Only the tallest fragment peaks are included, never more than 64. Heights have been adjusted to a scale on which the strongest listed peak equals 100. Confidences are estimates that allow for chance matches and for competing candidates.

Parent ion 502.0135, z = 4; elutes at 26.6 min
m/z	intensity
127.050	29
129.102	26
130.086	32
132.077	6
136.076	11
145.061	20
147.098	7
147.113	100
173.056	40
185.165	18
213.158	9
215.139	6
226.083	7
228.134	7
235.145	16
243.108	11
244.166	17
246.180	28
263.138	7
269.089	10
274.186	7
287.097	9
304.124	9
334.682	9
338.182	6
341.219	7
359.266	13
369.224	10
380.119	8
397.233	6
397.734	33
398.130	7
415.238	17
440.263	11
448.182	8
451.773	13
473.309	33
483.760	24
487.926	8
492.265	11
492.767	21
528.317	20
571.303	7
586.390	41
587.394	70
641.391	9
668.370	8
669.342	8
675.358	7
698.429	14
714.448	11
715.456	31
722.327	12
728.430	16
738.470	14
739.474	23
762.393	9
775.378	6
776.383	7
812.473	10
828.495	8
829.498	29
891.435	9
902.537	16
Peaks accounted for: 369.224 is y3, 440.263 is y4, 571.303 is y5, 334.682 is y6++, 213.158 is b2, 669.342 is b14++, 185.165 is a2
Assignment: IVAERPGTNSTGPGPMAPPR
Match confidence: fairly confident
Mods: none | Molecular formula: C85H141N27O27S | Precursor mass error: +1.9 ppm | Matched intensity: 7% | Backbone bonds with an ion: 5 of 19 | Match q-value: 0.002 | Source protein: Transcription intermediary factor 1-beta (Trim28, Q62318) | Protein positions: 409-428 | Observed mass: 2004.025 Da | Stretches of unproven order: I1-V2, A3-G14, P18-R20
Another precursor seems to contribute: GDNQLNLVK [z=2] - 147.113 is y1, 173.056 is b2, 246.180 is y2, 287.097 is b3, 359.266 is y3, 473.309 is y4, 586.390 is y5, 714.448 is y6, 828.495 is y7

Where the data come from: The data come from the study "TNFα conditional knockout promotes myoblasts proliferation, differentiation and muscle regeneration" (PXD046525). The sample analysed here came from Mus musculus. Sample details: material: primary myoblasts; genotype: floxed control (Tnf flox); time: 2 days differentiation; extract: cytoplasmic protein fraction. Protein cleavage by trypsin. Fragmentation by HCD; spectra measured on Orbitrap Exploris 480.